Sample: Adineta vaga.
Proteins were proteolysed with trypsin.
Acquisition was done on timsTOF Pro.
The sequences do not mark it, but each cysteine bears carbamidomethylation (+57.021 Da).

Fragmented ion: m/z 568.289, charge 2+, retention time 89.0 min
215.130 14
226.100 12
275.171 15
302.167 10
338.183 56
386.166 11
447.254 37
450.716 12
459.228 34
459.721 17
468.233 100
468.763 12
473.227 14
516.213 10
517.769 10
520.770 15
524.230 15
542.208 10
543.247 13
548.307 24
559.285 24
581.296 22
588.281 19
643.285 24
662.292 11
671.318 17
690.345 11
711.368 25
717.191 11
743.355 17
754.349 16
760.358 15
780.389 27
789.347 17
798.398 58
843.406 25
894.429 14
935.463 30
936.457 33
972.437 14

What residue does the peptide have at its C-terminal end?
K, lysine.

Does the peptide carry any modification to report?
No reportable modification.

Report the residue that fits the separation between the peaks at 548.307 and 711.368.
Gap: 163.061 | Match: tyrosine (Y) | Residue mass: 163.063

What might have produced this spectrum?
- TVHSYTATQK (firm)

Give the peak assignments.
275.171 is y2 | 447.254 is y4 | 548.307 is y5 | 711.368 is y6 | 798.398 is y7 | 935.463 is y8 | 468.233 is y8 2+ | 517.769 is y9 2+ | 338.183 is b3 | 588.281 is b5 | 760.358 is b7 | 780.389 is y7-H2O | 459.228 is y8-H2O 2+ | 459.721 is y8-NH3 2+ | 671.318 is b6-H2O | 843.406 is b8-H2O | 972.437 is b9-NH3 | 559.285 is parent-H2O 2+

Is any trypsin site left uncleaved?
None present.

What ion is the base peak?
m/z 468.233 is labelled y8 2+, which refers to the last 8 residues (HSYTATQK), charge 2+.